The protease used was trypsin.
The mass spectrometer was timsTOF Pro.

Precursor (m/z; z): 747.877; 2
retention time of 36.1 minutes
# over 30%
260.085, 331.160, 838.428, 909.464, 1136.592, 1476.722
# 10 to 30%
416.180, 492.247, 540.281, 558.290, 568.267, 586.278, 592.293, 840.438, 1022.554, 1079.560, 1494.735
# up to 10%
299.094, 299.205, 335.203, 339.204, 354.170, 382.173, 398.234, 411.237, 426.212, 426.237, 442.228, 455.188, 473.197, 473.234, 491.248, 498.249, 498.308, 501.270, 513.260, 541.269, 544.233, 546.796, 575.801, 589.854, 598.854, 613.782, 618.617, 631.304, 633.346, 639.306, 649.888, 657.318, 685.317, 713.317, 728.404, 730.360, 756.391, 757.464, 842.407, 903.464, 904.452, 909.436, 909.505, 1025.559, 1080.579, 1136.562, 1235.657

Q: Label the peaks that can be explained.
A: 491.25 [y5]; 592.29 [y6 +T]; 838.43 [y8 +VF]; 909.46 [y9 +A]; 1022.55 [y10 +I]; 1079.56 [y11 +G]; 540.28 [y11²⁺]; 1136.59 [y12 +G]; 1235.66 [y13 +V]; 260.09 [b3 +GSD]; 416.18 [b5 +VG]; 473.20 [b6 +G]; 586.28 [b7 +I]; 657.32 [b8 +A]; 756.39 [b9 +V]; 903.46 [b10 +F]; 473.23 [y5-H2O]; 455.19 [b6-H2O]; 568.27 [b7-H2O]; 639.31 [b8-H2O]; 558.29 [a7]; 1494.74 [parent]

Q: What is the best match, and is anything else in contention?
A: GSDVGGIAVFTATDGK (0.99)

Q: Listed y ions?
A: y5, y6, y8, y9, y10, y11, y12 and y13.

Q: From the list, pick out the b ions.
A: b3, b5, b6, b7, b8, b9 and b10.

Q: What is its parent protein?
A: Uncharacterized protein (CCNA_00398, A0A0H3C6R0), residues 333 to 348.

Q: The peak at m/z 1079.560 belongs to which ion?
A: m/z 1079.560 is identified as y11, representing the last 11 residues (GIAVFTATDGK), charge 1+.